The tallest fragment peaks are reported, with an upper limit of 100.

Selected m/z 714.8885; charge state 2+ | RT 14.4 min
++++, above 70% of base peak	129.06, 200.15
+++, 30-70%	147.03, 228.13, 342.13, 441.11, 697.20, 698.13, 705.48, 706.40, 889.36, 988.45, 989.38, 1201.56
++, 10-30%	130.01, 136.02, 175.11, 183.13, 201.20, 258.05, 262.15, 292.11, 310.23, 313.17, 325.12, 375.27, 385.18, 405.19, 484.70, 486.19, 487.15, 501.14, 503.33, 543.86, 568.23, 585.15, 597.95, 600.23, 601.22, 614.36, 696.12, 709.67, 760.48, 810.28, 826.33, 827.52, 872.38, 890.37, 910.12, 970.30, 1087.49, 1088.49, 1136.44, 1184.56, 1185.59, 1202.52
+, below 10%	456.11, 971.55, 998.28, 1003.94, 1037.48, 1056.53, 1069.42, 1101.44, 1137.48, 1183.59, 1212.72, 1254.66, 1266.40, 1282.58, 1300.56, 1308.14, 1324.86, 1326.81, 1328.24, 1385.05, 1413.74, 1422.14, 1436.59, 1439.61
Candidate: NLNVVEQEKIDK [confident, 99%]
Formula: C61H105N17O22
Calculated mass: 1427.7620 Da
Bonds covered: 9 of 11
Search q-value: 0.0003
Neutral mass: 1427.762 Da
Assigned peaks:
129.06  y1-H2O
147.03  y1
200.15  a2
228.13  b2
262.15  y2
325.12  b3-NH3
342.13  b3
375.27  y3
441.11  b4
486.19  y4-NH3
503.33  y4
614.36  y5-H2O
705.48  precursor-H2O²⁺
760.48  y6
872.38  y7-NH3
889.36  y7
890.37  y7 isotope
988.45  y8
989.38  y8 isotope
1037.48  b9-NH3
1087.49  y9
1088.49  y9 isotope
1183.59  y10-H2O
1184.56  y10-NH3
1201.56  y10
1202.52  y10 isotope
1254.66  a11
1282.58  b11

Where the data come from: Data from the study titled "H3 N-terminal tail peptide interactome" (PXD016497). The sample material stems from Xenopus laevis. The sample: material: egg extract; extract: biotinylated H3.3 N-terminal tail peptide pull-down, streptavidin beads. The peptides come from proteins digested with trypsin. Instrument: Orbitrap Fusion, HCD. Fragment tolerance: 0.5 m/z.